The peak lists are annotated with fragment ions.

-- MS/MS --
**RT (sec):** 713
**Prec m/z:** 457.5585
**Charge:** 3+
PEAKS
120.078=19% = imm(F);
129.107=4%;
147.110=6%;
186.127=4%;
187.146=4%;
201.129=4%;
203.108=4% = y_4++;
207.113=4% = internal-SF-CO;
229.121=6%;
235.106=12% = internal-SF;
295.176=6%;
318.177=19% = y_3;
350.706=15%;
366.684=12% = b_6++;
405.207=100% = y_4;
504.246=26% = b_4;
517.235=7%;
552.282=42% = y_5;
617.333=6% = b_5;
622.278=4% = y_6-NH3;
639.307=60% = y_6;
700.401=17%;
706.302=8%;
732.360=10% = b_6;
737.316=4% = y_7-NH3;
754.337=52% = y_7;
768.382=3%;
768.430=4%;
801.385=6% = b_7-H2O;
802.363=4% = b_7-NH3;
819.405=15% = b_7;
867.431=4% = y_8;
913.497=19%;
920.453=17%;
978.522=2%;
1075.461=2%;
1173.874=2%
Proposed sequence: M[Oxidation]KVEIDSFSGNK
Conf.: secure, 99%
Modified residues: oxidation on M1
Chemical formula: C58H95N15O21S
Precursor error: -0.8 ppm
Backbone bonds with an ion: 6 of 11
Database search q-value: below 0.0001

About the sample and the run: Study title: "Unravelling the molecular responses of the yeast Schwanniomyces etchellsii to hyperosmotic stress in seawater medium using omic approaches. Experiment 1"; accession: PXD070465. enzyme=trypsin. Instrument for these spectra: TripleTOF 6600+.